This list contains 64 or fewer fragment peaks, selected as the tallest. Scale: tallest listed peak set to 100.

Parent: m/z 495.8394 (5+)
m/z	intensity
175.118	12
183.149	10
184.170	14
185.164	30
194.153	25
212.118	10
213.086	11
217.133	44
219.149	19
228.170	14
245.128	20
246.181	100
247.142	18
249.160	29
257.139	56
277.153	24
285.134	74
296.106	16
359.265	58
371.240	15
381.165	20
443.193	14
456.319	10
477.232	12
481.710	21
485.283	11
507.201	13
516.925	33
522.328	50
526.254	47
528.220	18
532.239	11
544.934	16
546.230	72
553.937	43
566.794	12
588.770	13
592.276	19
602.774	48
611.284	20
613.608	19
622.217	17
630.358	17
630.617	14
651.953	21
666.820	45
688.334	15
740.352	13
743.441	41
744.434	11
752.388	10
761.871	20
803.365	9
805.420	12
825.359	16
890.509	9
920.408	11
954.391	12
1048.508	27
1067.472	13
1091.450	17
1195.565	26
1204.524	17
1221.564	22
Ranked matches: {"HFNEYRDELKPFM[+15.9949]DDYLVK": 0.99}
Mods: oxidation on M13; Calculated monoisotopic mass: 2474.1576 Da; Protein match: Apolipoprotein A-Ib (apoa1b, A0A0R4IKF0); Protein positions: 127-145; Organism: Danio rerio; Order not fixed by the main ion series: H1-F2, N3-E4, Y5-D7, V18-K19
Peak annotations:
217.13,PF-CO internal
228.17,y(2)-H2O+
245.13,PF internal
246.18,y(2)+
249.16,YL-CO internal
257.14,a(2)+
277.15,YL internal
285.13,b(2)+
359.27,y(3)+
381.17,b(3)-H2O+
477.23,b(11)+++
481.71,b(7)++
522.33,y(4)+
526.25,b(12)+++
528.22,b(4)+
546.23,b(8)++
602.77,b(9)++
613.61,b(14)+++
622.22,PFM[+15.9949]DD internal
651.95,b(15)+++
666.82,b(10)++
752.39,y(6)+
1091.45,b(8)+
1204.52,b(9)+

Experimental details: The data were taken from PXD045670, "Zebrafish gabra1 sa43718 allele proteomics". Species: Danio rerio. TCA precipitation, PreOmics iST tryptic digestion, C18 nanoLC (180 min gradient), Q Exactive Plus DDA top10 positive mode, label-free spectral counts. The digest was prepared with trypsin.